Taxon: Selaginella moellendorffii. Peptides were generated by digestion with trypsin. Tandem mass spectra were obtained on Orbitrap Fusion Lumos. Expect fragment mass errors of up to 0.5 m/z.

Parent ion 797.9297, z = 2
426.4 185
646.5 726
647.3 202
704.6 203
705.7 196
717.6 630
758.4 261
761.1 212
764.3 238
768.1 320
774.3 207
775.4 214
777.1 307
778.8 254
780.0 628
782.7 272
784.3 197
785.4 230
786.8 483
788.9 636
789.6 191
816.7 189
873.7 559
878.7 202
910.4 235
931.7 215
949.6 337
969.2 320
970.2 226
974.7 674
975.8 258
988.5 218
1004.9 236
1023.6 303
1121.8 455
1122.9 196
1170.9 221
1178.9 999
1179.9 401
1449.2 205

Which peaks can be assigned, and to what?
y6: 646.5
y7 +A: 717.6
y8 +V: 816.7
y9 +G: 873.7
y10 +T: 974.7
y11 +F: 1121.8
y12 +G: 1178.9
b9: 878.7
b10 +A: 949.6
b15: 1449.2
b7-H2O: 704.6
b10-H2O: 931.7
parent-H2O^2: 788.9
y6+i: 647.3
y10+i: 975.8
y11+i: 1122.9
y12+i: 1179.9

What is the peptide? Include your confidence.
  FGVLGFTGVAGDDLVK: 99%

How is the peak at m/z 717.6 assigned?
m/z: 717.6 | Ion: y7 | Description: the last 7 residues (AGDDLVK), charge 1+

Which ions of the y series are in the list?
y6, y7, y8, y9, y10, y11 and y12.

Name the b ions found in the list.
b9, b10 and b15.